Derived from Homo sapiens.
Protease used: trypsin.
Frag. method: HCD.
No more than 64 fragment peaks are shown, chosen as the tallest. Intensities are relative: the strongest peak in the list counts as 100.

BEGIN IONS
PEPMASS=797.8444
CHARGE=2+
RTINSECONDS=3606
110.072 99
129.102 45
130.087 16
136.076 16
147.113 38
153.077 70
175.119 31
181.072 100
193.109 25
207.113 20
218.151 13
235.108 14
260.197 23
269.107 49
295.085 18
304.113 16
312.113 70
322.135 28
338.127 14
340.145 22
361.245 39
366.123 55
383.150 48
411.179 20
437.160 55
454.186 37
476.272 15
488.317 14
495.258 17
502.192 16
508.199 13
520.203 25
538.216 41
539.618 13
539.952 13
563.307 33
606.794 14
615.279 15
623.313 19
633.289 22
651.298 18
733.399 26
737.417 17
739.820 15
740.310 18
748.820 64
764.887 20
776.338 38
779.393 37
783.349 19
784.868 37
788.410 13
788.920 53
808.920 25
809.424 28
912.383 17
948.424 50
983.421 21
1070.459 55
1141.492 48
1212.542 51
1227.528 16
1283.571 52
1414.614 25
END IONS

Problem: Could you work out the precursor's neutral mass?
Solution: 1593.674 Da, obtained as 2 × (m/z − 1.00728).

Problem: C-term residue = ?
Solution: Lysine (K)

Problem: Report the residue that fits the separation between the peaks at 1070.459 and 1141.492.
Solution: The two peaks differ by 71.033; this matches alanine (A), residue mass 71.037.

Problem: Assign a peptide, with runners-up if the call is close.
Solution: [Carbamyl]-HMAAASAEC[Carbamidomethyl]QNYAK - very high

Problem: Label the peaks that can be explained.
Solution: 181.072: b1, 110.072: immonium H, 312.113: b2, 153.077: a1, 1070.459: y9, 1283.571: y12, 1212.542: y11, 383.150: b3, 1141.492: y10, 129.102: y1-H2O, 147.113: y1, 454.186: b4, 1414.614: y13, 633.289: y12-H2O^2, 983.421: y8, 207.113: YA-CO internal, 623.313: y5, 783.349: y6, 495.258: y4, 912.383: y7, 136.076: immonium Y, 130.087: y1-NH3, 235.108: YA internal, 218.151: y2

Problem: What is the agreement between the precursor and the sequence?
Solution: The deviation from the calculated m/z of 797.8405 is +4.9 ppm.

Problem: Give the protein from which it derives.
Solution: Ribosome-binding protein 1 (RRBP1, Q9P2E9), residues 1208 to 1221.